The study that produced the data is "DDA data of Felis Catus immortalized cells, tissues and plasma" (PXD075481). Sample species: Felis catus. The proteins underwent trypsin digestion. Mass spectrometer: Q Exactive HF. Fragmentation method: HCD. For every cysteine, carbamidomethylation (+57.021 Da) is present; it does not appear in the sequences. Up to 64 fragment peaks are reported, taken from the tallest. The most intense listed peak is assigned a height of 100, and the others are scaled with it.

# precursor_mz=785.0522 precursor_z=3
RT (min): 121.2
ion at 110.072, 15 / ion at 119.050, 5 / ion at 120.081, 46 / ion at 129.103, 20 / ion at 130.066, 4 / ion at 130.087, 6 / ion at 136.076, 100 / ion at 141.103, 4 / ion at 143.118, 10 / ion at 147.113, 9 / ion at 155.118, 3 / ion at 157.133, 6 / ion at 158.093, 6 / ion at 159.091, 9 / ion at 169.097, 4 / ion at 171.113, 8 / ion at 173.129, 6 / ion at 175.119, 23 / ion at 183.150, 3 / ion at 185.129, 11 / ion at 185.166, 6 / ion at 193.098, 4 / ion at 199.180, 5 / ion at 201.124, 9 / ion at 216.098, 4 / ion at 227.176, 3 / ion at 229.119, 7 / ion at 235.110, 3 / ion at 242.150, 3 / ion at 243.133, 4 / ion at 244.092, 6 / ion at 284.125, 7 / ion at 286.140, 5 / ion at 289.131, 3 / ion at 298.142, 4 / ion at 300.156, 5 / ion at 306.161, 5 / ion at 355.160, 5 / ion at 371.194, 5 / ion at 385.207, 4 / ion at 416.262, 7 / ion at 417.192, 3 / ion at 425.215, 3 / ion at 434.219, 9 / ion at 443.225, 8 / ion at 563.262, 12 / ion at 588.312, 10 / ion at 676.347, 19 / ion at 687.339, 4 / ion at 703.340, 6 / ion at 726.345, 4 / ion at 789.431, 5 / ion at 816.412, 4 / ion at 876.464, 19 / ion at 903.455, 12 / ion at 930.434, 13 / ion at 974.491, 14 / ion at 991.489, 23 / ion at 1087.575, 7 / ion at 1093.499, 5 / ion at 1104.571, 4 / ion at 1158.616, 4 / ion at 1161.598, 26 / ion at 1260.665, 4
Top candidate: NEKAPADFGYVGIDSILEQMR (very high)
PTMs: none
Mass error: -3.1 ppm
Share of listed intensity explained: 71%
Cleavages seen: 15 of 20
Measured neutral mass: 2352.135 Da
Fragment ions:
imm. F: 120.081
imm. Y: 136.076
internal AP-CO: 141.103
internal GI-CO: 143.118
y1-NH3: 158.093
internal AP: 169.097
internal GI: 171.113
internal SI-CO: 173.129
y1: 175.119
internal IL-CO: 199.180
internal SI: 201.124
a2: 216.098
internal IL: 227.176
internal ID: 229.119
internal LE: 243.133
b2: 244.092
internal PAD: 284.125
internal GID: 286.140
y2-NH3: 289.131
y2: 306.161
b3-NH3: 355.160
internal LEQ: 371.194
internal VGID: 385.207
y3-NH3: 417.192
b4-H2O: 425.215
y3: 434.219
b4: 443.225
y4: 563.262
y5: 676.347
b7: 726.345
y6: 789.431
y7: 876.464
b9: 930.434
y8: 991.489
b10: 1093.499
y9: 1104.571
y10: 1161.598
y11: 1260.665
Likely interfering peptide: LAVEALASLDGDLAGR/2 at m/z 785.93, with b2 185.129, y4 416.262, y6 588.312, y7 703.340, y9 903.455, y10 974.491, y11 1087.575, y12 1158.616